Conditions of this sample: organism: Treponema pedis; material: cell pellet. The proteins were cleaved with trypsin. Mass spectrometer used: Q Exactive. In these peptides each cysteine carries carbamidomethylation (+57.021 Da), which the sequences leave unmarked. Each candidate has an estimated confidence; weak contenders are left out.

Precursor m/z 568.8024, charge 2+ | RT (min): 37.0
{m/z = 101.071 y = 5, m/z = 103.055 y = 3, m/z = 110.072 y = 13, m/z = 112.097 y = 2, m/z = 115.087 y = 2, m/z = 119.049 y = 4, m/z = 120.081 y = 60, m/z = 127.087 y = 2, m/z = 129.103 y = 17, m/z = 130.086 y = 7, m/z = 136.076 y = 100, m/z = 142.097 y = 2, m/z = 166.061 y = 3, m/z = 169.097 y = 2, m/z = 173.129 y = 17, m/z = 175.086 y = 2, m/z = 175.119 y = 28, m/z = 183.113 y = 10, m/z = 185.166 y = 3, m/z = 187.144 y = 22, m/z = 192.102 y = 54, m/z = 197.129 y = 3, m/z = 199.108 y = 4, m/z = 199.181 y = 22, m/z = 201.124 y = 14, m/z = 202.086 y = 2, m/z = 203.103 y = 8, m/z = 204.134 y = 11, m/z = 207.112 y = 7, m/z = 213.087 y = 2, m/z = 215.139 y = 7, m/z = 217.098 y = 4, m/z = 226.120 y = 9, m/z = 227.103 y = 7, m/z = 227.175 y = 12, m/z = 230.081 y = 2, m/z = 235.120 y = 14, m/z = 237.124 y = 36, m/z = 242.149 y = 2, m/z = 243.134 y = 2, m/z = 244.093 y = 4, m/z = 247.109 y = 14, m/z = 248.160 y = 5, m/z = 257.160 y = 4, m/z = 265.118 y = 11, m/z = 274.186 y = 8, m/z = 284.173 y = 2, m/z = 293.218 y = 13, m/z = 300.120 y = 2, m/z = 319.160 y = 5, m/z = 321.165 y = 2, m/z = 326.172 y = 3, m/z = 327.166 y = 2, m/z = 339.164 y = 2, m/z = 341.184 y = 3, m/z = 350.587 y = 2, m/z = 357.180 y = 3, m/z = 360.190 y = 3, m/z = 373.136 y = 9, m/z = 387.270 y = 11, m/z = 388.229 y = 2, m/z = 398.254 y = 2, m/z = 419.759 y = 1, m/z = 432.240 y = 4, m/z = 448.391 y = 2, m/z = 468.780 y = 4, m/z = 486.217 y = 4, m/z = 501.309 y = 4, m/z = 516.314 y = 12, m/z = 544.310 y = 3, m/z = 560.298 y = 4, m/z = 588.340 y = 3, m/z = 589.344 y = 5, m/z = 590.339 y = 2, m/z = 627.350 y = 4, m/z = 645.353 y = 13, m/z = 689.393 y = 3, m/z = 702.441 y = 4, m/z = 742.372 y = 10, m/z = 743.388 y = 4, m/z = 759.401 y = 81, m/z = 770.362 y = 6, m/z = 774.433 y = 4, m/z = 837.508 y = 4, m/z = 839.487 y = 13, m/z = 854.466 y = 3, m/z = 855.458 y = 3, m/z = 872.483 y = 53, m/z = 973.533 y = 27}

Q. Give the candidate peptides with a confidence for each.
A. YTINEEIVR (99%)

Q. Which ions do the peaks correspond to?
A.
Imm-Y 136.08
y6 759.40
y7 872.48
a2 237.12
y1 175.12
y8 973.53
TI-CO internal 187.14
b2-H2O 247.11
y5 645.35
y4 516.31
y3 387.27
b2 265.12
y6-NH3 742.37
NEE internal 373.14
y2 274.19
TI internal 215.14
INEE internal 486.22
NE internal 244.09
y2-NH3 257.16
y5-H2O 627.35
y7-NH3 855.46
y7-H2O 854.47
TI-H2O internal 197.13
b3-H2O 360.19
EI internal 243.13

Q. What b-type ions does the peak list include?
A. b2.